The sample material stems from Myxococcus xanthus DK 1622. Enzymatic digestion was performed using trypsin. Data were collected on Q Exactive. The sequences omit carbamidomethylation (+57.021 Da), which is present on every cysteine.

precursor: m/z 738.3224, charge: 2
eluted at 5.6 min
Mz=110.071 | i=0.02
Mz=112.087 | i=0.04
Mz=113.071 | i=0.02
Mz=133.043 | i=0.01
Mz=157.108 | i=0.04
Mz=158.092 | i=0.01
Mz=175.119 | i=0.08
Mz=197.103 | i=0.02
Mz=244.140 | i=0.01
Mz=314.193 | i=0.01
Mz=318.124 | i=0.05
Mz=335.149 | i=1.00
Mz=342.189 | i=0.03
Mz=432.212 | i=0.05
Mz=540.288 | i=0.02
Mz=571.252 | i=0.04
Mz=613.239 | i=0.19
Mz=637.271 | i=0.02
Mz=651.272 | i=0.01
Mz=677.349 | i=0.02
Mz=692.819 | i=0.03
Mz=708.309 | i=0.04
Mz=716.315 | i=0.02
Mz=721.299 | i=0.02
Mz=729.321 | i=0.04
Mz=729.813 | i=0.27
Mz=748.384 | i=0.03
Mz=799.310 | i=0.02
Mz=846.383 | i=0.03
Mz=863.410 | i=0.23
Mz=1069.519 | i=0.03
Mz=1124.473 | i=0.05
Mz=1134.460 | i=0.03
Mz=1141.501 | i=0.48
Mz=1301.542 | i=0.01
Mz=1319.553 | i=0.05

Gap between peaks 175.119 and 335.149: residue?
A residue mass of 160.031, that of cysteine (C) with carbamidomethylation, matches the observed gap of 160.030.

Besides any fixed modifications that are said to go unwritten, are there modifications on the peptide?
No modifications to list.

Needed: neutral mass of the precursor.
That works out to 1474.630 Da: (m/z − 1.00728) × 2.

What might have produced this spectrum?
RGGAPTHADYDCR (confidence 0.99)

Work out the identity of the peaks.
  110.071 imm(H)
  112.087 imm(R-17)
  133.043 imm(C(cam))
  157.108 y1-18
  158.092 y1-17
  175.119 y1
  197.103 b2-17
  314.193 a4
  318.124 y2-17
  335.149 y2
  342.189 b4
  432.212 b9(2+)
  540.288 b6
  571.252 b11(2+)
  613.239 y4
  651.272 b12(2+)
  677.349 b7
  729.321 parent-18(2+)
  729.813 parent-17(2+)
  748.384 b8
  799.310 y6
  846.383 b9-17
  863.410 b9
  1124.473 b11-17
  1134.460 y9
  1141.501 b11
  1301.542 b12
  1319.553 y12

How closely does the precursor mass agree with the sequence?
The computed m/z is 738.3259; the error is therefore -4.7 ppm.

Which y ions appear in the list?
y1, y2, y4, y6, y9 and y12.